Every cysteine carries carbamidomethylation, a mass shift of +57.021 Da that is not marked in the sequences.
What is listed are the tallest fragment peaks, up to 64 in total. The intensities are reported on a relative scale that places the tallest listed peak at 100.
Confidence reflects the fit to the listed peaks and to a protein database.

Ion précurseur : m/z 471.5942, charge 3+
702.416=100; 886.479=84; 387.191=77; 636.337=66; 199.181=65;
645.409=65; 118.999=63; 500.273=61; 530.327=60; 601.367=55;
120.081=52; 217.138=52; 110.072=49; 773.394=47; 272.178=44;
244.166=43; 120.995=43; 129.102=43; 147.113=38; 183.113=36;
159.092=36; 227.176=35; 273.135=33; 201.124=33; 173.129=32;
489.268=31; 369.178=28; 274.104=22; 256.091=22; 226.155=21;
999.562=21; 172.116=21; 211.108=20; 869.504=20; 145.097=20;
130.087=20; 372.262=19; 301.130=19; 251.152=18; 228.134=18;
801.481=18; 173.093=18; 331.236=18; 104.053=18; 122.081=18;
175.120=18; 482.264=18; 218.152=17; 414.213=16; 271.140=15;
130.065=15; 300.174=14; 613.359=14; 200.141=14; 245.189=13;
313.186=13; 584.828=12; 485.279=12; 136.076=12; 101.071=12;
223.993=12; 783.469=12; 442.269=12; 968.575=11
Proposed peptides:
#1 LNWILHFGTSPK | very strong, 99%
Elemental formula: C68H101N17O16
Bond coverage: 8 of 11
Source protein: 2-hydroxyacyl-CoA lyase (PXP1, P39994)
Protein positions: 275-286
Taxon: Saccharomyces cerevisiae
Neutral mass: 1411.761 Da
Residues whose order the peaks leave open: L1-N2, G8-S10
Matched peaks:
immonium H	110.07
immonium F	120.08
y(1)-H2O	129.10
y(1)-NH3	130.09
y(1)	147.11
immonium W	159.09
a(2)	200.14
b(2)-NH3	211.11
y(2)-H2O	226.16
b(2)	228.13
y(2)	244.17
y(3)-H2O	313.19
b(3)	414.21
b(8)-H2O(2+)	482.26
y(5)	489.27
y(6)	636.34
y(7)	773.39
y(8)	886.48
y(9)	999.56

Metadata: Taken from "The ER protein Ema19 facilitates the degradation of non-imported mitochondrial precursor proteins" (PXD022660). Species in the dataset: Chlamydomonas reinhardtii and Saccharomyces cerevisiae. The sample was digested using trypsin. Mass spectrometer used: Q Exactive HF. Peaks come from MaxQuant's processed lists, in which most multiply charged fragments are given as 1+.